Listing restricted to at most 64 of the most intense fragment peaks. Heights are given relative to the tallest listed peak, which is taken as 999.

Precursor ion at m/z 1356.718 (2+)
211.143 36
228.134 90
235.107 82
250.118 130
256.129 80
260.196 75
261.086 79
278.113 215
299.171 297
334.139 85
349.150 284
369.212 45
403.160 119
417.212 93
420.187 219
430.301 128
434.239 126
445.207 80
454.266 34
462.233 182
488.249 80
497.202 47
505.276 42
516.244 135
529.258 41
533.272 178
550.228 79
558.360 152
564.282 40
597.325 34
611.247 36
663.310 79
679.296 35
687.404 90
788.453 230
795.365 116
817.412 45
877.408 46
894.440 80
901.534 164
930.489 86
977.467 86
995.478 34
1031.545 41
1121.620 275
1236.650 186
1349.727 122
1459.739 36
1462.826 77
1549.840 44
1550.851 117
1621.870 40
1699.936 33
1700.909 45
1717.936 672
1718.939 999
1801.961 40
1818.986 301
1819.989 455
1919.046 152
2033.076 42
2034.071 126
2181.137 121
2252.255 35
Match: ALNYAFDVTPASLIDGYITEQGILK - 90%
Modified residues: none | Calculated monoisotopic mass: 2711.4058 Da | Matched intensity: 80% | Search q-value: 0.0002 | Protein: Methylthioribose-1-phosphate isomerase (gcn, B5Y9H1) | Precursor neutral mass: 2711.421 Da | Stretches of unproven order: A1-N3, P10-A11, G16-Y17, G22-I23, L24-K25
Peak identities: y16 isotope = 1718.939, y16 = 1717.936, y17 isotope = 1819.989, y17 = 1818.986, b3 = 299.171, int(NYA) = 349.150, y10 = 1121.620, y7 = 788.453, int(NY) = 278.113, y11 = 1236.650, b4 = 462.233, b5 = 533.272, y8 = 901.534, y5 = 558.360, b5-NH3 = 516.244, int(NY-CO) = 250.118, y4 = 430.301, a4 = 434.239, y12 = 1349.727, b7 = 795.365, int(LN) = 228.134, y6 = 687.404, b9-H2O = 977.467, int(AFD) = 334.139, int(YA) = 235.107, b8 = 894.440, int(PAS) = 256.129, b4-NH3 = 445.207, b6-NH3 = 663.310, y13 = 1462.826, y2 = 260.196, int(YAFD) = 497.202, b8-NH3 = 877.408, y16-NH3 = 1700.909, int(VTPA) = 369.212, y14 = 1549.840, a5 = 505.276, y19 = 2033.076, y17-NH3 = 1801.961, b14-NH3 = 1459.739, b9 = 995.478, int(PASLID) = 597.325, y16-H2O = 1699.936

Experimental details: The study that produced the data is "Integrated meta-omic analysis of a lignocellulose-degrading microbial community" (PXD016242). Sample conditions: organism: SEM1b microbial consortium (Ruminiclostridium thermocellum, Coprothermobacter proteolyticus, Methanothermobacter thermautotrophicus and others); material: cells from culture; medium: spruce cellulose medium; time: 18 h. The peptides come from proteins digested with trypsin. The mass spectrometer used was Q Exactive, with HCD as the fragmentation method.